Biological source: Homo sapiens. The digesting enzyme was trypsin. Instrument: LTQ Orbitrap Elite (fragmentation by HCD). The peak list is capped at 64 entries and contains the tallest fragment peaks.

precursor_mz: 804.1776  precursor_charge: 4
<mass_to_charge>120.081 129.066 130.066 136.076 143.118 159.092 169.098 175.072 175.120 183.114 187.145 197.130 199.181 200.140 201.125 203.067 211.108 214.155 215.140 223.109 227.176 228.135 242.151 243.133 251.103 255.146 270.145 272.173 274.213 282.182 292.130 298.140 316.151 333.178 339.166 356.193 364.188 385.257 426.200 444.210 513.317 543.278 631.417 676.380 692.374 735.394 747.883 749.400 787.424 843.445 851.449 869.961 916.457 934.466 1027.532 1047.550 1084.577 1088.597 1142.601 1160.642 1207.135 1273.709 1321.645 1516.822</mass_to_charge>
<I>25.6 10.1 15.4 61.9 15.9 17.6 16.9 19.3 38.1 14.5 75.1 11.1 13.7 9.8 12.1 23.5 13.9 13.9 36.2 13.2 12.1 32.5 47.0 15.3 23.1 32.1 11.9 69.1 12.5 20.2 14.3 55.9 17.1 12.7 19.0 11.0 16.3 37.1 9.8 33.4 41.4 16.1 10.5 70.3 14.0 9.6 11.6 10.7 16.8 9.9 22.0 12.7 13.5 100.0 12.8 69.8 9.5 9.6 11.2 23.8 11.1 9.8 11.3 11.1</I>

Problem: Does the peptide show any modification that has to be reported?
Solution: None to report.

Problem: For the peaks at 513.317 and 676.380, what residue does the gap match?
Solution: The peaks are 163.063 apart, matching tyrosine (Y) with residue mass 163.063.

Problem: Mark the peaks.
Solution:
ion	m/z
imm(Y)	136.076
imm(W)	159.092
a(2)	175.072
y(1)	175.120
internal SL-H2O	183.114
internal LL-CO	199.181
internal QV-CO	200.140
internal SL	201.125
b(2)	203.067
internal LQ-CO	214.155
internal LE-CO	215.140
internal LL	227.176
internal QV	228.135
internal LQ	242.151
internal LE	243.133
y(2)-NH3	255.146
y(2)	272.173
internal YQ	292.130
b(3)-H2O	298.140
b(3)	316.151
internal QVQ	356.193
y(3)	385.257
b(4)-H2O	426.200
b(4)	444.210
y(4)	513.317
b(5)	543.278
y(5)	676.380
y(7)-H2O	916.457
y(7)	934.466
b(18)(2+)	1027.532
y(8)	1047.550
y(9)	1160.642
y(20)-NH3(2+)	1207.135
y(10)	1273.709
y(12)	1516.822

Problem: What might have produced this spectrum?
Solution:
1. DSLQVQIQGNQVHHLGWLLLEEYQLPR 99%

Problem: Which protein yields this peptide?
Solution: Eukaryotic translation initiation factor 2D (EIF2D, P41214), residues 542 to 568.

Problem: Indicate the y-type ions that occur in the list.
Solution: y1, y2, y3, y4, y5, y7, y8, y9, y10 and y12.

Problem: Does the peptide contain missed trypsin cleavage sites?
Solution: Missed sites: 0.

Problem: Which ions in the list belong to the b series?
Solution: b2, b3, b4, b5 and b18.